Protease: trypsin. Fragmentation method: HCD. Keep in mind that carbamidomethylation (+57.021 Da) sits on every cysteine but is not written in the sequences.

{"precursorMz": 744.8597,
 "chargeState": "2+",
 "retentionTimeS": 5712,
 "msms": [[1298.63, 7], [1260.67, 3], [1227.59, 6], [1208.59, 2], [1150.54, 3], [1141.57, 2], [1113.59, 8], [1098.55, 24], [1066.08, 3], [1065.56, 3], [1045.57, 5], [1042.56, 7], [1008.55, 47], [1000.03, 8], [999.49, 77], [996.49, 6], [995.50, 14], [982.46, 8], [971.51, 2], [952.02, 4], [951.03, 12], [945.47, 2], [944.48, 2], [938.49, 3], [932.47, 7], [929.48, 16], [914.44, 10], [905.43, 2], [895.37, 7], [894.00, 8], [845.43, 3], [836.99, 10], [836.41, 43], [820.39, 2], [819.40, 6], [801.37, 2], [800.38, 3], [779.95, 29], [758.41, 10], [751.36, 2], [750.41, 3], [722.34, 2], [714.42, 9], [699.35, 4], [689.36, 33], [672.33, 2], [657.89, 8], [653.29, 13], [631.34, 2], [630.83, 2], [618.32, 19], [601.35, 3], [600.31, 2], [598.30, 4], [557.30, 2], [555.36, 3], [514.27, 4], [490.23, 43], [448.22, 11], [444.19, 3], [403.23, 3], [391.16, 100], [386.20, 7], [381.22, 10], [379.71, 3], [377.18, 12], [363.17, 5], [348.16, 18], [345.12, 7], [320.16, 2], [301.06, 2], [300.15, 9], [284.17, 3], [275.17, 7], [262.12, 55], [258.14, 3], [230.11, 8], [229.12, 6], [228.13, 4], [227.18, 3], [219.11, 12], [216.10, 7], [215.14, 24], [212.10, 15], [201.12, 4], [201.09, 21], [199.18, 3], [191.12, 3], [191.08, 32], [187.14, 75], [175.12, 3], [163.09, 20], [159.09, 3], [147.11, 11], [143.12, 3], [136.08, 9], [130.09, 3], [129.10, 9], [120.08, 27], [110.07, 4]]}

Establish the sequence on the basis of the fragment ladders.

At charge 2+, a precursor m/z of 744.8597 gives a neutral mass of 1487.705 Da.

y ladder as read from the C-terminus, with water plus a proton (19.018) as the base:
y1 147.11: +128.09 = K
y2 275.17: +128.06 = Q
y3 403.23: +128.06 = Q
y5 618.32: +215.09 = maybe N + T, or Q + S; order not shown
y6 689.36: +71.04 = A
y7 836.41: +147.05 = F
y8 999.49: +163.08 = Y
y9 1098.55: +99.06 = V
y10 1227.59: +129.04 = E
y11 1298.63: +71.04 = A
Subtract the last y ion from the whole peptide (MH+): 190.08 = F with the terminal +43.01

b series, read from the N-terminus, beginning at a proton (1.007):
b1 191.08: +190.07 = F with the terminal +43.01
b2 262.12: +71.04 = A
b3 391.16: +129.04 = E
b4 490.23: +99.07 = V
b5 653.29: +163.06 = Y

These steps get as far as [+43.0058]-FAEVYFA<gap 215.09>QQK, leaving the gaps open.

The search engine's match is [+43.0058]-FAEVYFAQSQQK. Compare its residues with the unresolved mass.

- QS: calculated 215.091, observed 215.09
The whole peptide comes to 1487.704 Da, against 1487.705 measured.

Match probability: 0.99
Peaks accounted for: {"y1": 147.11, "y2": 275.17, "y3": 403.23, "y5": 618.32, "y6": 689.36, "y7": 836.41, "y8": 999.49, "y9": 1098.55, "y10": 1227.59, "y11": 1298.63, "b1": 191.08, "b2": 262.12, "b3": 391.16, "b4": 490.23, "b5": 653.29, "y1-H2O": 129.10, "y1-NH3": 130.09, "y2-NH3": 258.14, "y3-NH3": 386.20, "y5-H2O": 600.31, "y6-NH3": 672.33, "y7-NH3": 819.40, "y8-NH3": 982.46, "a1": 163.09, "a3": 363.17, "int. FA-CO": 191.12, "int. AE": 201.09, "int. EV-CO": 201.12, "int. QS": 216.10, "int. FA": 219.11, "int. EV": 229.12, "int. AEV": 300.15, "Imm-F": 120.08, "Imm-Y": 136.08}